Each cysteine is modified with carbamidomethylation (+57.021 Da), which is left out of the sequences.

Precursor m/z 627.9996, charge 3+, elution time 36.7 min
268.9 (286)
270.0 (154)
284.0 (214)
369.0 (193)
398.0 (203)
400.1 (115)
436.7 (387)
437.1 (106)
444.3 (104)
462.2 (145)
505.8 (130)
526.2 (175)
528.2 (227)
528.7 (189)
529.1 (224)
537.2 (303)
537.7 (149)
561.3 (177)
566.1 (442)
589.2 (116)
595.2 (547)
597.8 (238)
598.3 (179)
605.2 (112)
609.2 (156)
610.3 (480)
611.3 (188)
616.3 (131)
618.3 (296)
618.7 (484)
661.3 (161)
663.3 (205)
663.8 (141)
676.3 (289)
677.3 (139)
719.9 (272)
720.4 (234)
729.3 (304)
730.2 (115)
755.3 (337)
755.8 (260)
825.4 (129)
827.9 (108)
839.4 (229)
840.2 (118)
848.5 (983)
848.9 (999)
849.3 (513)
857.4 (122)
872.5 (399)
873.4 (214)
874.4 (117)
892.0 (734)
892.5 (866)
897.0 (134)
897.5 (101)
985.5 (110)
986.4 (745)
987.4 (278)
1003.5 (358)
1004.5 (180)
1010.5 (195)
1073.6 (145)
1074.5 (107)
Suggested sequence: VSGEALMHGKPVDVSTVR
Match confidence: 0.99
Alternatives: none
Modified residues: none; Monoisotopic mass: 1880.9778 Da; Precursor error: -0.5 ppm; Share of listed intensity explained: 33%; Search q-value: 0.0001; Order not fixed by the main ion series: G3-E4, G9-K10, P11-V12, S15-T16, V17-R18
Peak labels: {"b5 or y4-H2O": 444.3, "y4": 462.2, "b10++": 505.8, "b16+++": 537.2, "y5": 561.3, "y16+++": 566.1, "y11++": 597.8, "b13++": 661.3, "y12++": 663.3, "y6": 676.3, "y6 isotope": 677.3, "y13++": 719.9, "y14++": 755.3, "b8": 825.4, "y16++": 848.9, "y8": 872.5, "y8 isotope": 873.4, "y17++": 892.0, "b10": 1010.5}

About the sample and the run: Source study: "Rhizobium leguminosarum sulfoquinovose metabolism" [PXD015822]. This one is from Rhizobium cf. leguminosarum. Sample details: material: whole cell lysate; treatment: sulfoquinovose. Peptides were generated by digestion with trypsin. The peptide ions were fragmented by CID; the mass spectrometer was LTQ Orbitrap Elite. Fragment tolerance: 0.5 m/z.